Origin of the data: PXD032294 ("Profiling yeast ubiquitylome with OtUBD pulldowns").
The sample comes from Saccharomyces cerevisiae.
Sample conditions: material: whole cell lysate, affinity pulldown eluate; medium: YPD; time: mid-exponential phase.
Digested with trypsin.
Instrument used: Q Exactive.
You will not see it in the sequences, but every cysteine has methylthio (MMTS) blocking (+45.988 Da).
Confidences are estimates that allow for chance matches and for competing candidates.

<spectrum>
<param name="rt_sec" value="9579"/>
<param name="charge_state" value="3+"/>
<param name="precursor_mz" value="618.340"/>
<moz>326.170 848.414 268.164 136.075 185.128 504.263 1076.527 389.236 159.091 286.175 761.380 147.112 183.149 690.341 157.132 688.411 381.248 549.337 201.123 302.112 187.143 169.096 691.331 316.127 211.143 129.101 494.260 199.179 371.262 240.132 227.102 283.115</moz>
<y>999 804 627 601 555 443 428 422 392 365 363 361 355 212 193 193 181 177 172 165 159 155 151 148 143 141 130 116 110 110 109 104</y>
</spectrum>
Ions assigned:
129.101	y1-H2O
147.112	y1
157.132	a2
159.091	immonium W
169.096	int PA
183.149	int LP-CO
185.128	b2
201.123	int LS
211.143	int LP
268.164	b3-H2O
286.175	b3
302.112	int WD
326.170	int PLD
381.248	b4-H2O
389.236	y3
494.260	int PAPLD
504.263	y4
549.337	b6-H2O
690.341	y5
761.380	y6
848.414	y7
1076.527	y9
Rank 1: LATLPAPLDLSAWDIEK
Estimated confidence: almost certain
Modifications: none; Chemical formula: C86H137N19O26; Theoretical neutral mass: 1851.9982 Da; Cleavages seen: 9 of 16; Protein's organism: Saccharomyces cerevisiae; Stretches of unproven order: L1-A2, L4-L8, D9-L10, I15-E16